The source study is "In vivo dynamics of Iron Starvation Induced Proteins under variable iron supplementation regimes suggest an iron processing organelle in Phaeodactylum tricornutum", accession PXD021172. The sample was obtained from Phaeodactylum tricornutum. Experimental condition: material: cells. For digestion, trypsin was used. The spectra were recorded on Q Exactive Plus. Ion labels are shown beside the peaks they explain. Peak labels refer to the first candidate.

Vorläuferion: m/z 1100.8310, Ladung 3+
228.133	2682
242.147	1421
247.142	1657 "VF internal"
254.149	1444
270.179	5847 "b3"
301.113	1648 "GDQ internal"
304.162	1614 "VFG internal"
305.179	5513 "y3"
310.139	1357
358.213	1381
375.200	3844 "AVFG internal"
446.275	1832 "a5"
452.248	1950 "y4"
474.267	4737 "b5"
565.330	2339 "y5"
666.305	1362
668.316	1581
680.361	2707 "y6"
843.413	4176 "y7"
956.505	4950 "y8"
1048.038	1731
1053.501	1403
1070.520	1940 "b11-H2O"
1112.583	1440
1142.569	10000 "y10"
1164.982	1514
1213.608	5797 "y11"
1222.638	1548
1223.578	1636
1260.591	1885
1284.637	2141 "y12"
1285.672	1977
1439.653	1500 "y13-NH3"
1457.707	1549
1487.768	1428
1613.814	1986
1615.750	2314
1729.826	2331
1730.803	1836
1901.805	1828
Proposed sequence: VAVFGVGDQQSYGDNFC[Carbamidomethyl]D[Carbamidomethyl]AAGELYDLFSAK [15%] / VAVFGVGDQQSYGD[Carbamidomethyl]NFC[Carbamidomethyl]DAAGELYDLFSAK [15%]